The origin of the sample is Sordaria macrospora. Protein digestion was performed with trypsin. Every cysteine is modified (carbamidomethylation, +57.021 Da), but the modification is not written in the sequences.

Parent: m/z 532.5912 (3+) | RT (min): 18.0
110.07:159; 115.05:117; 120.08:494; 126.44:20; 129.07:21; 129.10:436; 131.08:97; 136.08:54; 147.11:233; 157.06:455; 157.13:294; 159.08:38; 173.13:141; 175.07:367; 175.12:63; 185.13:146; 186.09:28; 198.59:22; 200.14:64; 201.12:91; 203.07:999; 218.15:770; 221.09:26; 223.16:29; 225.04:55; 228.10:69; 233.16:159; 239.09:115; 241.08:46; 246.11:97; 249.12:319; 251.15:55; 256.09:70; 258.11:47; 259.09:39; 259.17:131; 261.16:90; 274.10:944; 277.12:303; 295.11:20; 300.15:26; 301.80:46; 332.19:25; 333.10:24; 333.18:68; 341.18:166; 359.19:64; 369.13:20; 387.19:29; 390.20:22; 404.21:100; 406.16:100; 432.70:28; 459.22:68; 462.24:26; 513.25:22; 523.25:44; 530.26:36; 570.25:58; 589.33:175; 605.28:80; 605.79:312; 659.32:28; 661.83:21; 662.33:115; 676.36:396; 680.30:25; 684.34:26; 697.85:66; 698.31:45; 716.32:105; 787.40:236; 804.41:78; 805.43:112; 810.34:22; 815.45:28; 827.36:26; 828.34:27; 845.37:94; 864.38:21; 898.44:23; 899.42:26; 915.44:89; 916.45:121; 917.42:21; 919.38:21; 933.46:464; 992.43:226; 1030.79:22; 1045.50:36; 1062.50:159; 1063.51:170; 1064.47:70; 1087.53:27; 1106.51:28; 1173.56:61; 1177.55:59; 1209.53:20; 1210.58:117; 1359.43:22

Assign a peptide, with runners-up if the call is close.
SDALFEEQSGKADAK
Certainty: 99%

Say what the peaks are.
- 120.08: imm(F)
- 129.10: y1-H2O
- 147.11: y1
- 157.13: int. AL-CO
- 175.07: a2
- 185.13: int. AL
- 200.14: y2-H2O
- 201.12: y2-NH3
- 203.07: b2
- 218.15: y2
- 233.16: int. LF-CO
- 241.08: int. EE-H2O
- 246.11: a3
- 249.12: int. FE-CO
- 256.09: b3-H2O
- 258.11: int. EQ
- 259.09: int. EE
- 261.16: int. LF
- 274.10: b3
- 277.12: int. FE
- 300.15: int. DAL
- 332.19: int. ALF
- 333.18: y3
- 359.19: a4
- 387.19: b4
- 390.20: int. LFE
- 404.21: y4
- 406.16: int. FEE
- 589.33: y6
- 605.28: y11^2
- 661.83: y12^2
- 676.36: y7
- 716.32: b14-H2O^2
- 787.40: y8-NH3
- 804.41: y8
- 933.46: y9
- 1062.50: y10
- 1063.51: y10 M+1

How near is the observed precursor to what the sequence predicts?
The calculated m/z equals 532.5898; accordingly, the error equals +2.7 ppm.

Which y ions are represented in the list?
y1, y2, y3, y4, y6, y7, y8, y9, y10, y11 and y12.

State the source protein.
rRNA biogenesis protein RRP5 (SMACR_00089, A0A8S8ZGI9), residues 97 to 111.

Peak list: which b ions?
b2, b3 and b4.